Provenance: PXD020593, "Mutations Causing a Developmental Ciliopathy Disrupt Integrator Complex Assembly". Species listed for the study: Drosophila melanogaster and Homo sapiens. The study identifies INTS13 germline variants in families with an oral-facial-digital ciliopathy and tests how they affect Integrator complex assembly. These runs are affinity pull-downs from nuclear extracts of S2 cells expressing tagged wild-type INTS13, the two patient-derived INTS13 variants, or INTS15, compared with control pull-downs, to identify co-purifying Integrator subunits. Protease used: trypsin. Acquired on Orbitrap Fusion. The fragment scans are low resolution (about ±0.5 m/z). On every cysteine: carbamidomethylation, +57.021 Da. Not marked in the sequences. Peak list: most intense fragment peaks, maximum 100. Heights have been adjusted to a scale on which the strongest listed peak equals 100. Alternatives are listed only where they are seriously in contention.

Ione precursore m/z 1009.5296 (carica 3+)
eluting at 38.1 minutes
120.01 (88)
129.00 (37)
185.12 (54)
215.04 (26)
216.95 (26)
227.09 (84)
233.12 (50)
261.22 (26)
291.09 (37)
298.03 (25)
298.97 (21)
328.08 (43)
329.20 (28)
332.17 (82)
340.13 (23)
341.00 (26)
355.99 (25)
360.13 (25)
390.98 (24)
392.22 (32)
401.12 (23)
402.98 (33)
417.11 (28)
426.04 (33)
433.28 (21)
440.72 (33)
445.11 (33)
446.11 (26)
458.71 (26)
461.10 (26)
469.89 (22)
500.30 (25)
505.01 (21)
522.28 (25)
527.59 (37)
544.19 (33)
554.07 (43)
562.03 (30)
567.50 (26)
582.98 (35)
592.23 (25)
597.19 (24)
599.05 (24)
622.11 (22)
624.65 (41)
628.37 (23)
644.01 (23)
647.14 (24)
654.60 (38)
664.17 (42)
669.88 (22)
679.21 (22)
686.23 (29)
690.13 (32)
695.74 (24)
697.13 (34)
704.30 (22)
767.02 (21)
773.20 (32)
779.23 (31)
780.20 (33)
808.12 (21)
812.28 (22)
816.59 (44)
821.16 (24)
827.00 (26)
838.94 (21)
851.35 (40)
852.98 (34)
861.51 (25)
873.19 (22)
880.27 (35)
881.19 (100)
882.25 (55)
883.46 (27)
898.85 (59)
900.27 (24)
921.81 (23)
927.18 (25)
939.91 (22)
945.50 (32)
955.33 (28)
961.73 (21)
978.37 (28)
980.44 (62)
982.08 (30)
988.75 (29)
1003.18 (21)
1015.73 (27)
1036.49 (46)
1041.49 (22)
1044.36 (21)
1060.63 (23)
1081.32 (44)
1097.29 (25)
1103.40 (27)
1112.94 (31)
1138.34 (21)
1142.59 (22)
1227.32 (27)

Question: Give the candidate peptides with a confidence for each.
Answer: AIFLWDVNTLTALTASNNTVTTSSLTGSK (very strong, 99%)

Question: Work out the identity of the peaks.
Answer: y(3) +GSK = 291.09, y(4) +T = 392.22, y(6) +SL = 592.23, y(7) +S = 679.21, y(7)++ = 340.13, y(8) +T = 780.20, y(9) +T = 881.19, y(10) +V = 980.44, y(11) +T = 1081.32, b(2) +AI = 185.12, b(3) +F = 332.17, b(4) +L = 445.11, b(9) = 1060.63, y(1)-H2O = 129.00, F immonium = 120.01, y(9) isotope = 882.25

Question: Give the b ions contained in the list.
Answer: b2, b3, b4 and b9.

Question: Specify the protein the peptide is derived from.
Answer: WD repeat-containing protein 48 homolog (Uaf1, Q1LZ08, Drosophila melanogaster), residues 138 to 166.